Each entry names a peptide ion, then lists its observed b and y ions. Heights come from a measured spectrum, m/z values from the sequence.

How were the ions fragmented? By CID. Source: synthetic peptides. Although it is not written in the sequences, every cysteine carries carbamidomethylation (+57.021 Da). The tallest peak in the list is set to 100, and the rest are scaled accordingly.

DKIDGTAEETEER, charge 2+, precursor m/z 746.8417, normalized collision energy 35
(244.129,12) "b(2)"
(304.162,20) "y(2)"
(357.213,24) "b(3)"
(396.672,1) "y(6) 2+"
(415.698,2) "b(8) 2+"
(433.204,4) "y(3)"
(472.240,40) "b(4)"
(480.219,1) "b(9) 2+"
(511.225,3) "y(9) 2+"
(529.262,5) "b(5)"
(530.743,2) "b(10) 2+"
(534.252,20) "y(4)"
(568.739,2) "y(10) 2+"
(595.265,3) "b(11) 2+"
(625.281,4) "y(11) 2+"
(630.309,13) "b(6)"
(659.786,2) "b(12) 2+"
(663.294,22) "y(5)"
(689.328,47) "y(12) 2+"
(701.346,14) "b(7)"
(792.337,29) "y(6)"
(830.389,8) "b(8)"
(863.374,42) "y(7)"
(959.432,9) "b(9)"
(964.422,20) "y(8)"
(1021.443,100) "y(9)"
(1060.479,2) "b(10)"
(1136.470,92) "y(10)"
(1189.522,16) "b(11)"
(1249.554,56) "y(11)"
(1318.564,4) "b(12)"

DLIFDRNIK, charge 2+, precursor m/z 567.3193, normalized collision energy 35
(229.118,21) "b(2)"
(260.197,2) "y(2)"
(342.202,15) "b(3)"
(374.240,2) "y(3)"
(396.722,13) "y(6) 2+"
(437.725,1) "b(7) 2+"
(453.264,45) "y(7) 2+"
(489.271,5) "b(4)"
(494.267,2) "b(8) 2+"
(509.806,100) "y(8) 2+"
(530.341,48) "y(4)"
(604.298,5) "b(5)"
(645.368,13) "y(5)"
(760.399,4) "b(6)"
(792.436,67) "y(6)"
(874.442,12) "b(7)"
(905.520,14) "y(7)"
(987.526,28) "b(8)"

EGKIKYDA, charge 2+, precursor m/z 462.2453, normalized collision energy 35
(369.213,20) "y(6) 2+"
(397.724,80) "y(7) 2+"
(417.721,100) "b(7) 2+"
(496.240,40) "y(4)"
(609.324,40) "y(5)"

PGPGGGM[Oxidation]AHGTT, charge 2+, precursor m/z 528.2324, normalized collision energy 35
(155.081,2) "b(2)"
(221.113,1) "y(2)"
(278.135,3) "y(3)"
(309.156,5) "b(4)"
(366.177,5) "b(5)"
(389.669,25) "b(9) 2+"
(415.194,8) "y(4)"
(418.179,22) "b(10) 2+"
(451.195,100) "y(10) 2+"
(468.703,81) "b(11) 2+"
(479.706,21) "y(11) 2+"
(486.231,4) "y(5)"
(570.234,2) "b(7)"
(633.266,2) "y(6)"
(641.271,6) "b(8)"
(690.288,5) "y(7)"
(747.309,10) "y(8)"
(778.330,19) "b(9)"
(804.331,5) "y(9)"
(835.352,5) "b(10)"
(901.383,9) "y(10)"
(958.405,6) "y(11)"

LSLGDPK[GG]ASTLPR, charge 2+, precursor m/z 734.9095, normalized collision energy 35
(272.172,12) "y(2)"
(371.229,1) "b(4)"
(385.256,8) "y(3)"
(443.759,1) "y(7) 2+"
(486.256,26) "b(5)"
(492.285,100) "y(8) 2+"
(549.799,6) "y(9) 2+"
(573.336,20) "y(5)"
(578.309,11) "y(10) 2+"
(583.309,1) "b(6)"
(634.852,40) "y(11) 2+"
(644.373,15) "y(6)"
(678.367,23) "y(12) 2+"
(825.446,6) "b(7)"
(886.510,3) "y(7)"
(896.484,8) "b(8)"
(983.563,63) "y(8)"
(1084.563,4) "b(10)"
(1098.590,6) "y(9)"
(1155.612,9) "y(10)"
(1197.647,11) "b(11)"
(1268.696,1) "y(11)"

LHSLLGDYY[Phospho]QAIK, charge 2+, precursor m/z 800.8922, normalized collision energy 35
(251.150,19) "b(2)"
(260.197,4) "y(2)"
(311.190,4) "b(6) 2+"
(331.234,2) "y(3)"
(338.182,13) "b(3)"
(433.196,10) "y(6) 2+"
(450.235,6) "b(8) 2+"
(451.266,13) "b(4)"
(459.293,7) "y(4)"
(490.710,3) "y(7) 2+"
(519.221,6) "y(8) 2+"
(564.350,38) "b(5)"
(571.750,7) "b(9) 2+"
(575.763,4) "y(9) 2+"
(621.372,8) "b(6)"
(632.305,7) "y(10) 2+"
(635.779,14) "b(10) 2+"
(671.297,24) "b(11) 2+"
(675.821,8) "y(11) 2+"
(702.322,20) "y(5)"
(727.839,20) "b(12) 2+"
(736.399,29) "b(7)"
(744.350,51) "y(12) 2+"
(865.386,25) "y(6)"
(899.462,15) "b(8)"
(980.412,17) "y(7)"
(1037.434,100) "y(8)"
(1142.492,8) "b(9)"
(1150.518,50) "y(9)"
(1263.602,24) "y(10)"
(1270.550,7) "b(10)"
(1341.588,10) "b(11)"
(1350.634,72) "y(11)"
(1454.672,19) "b(12)"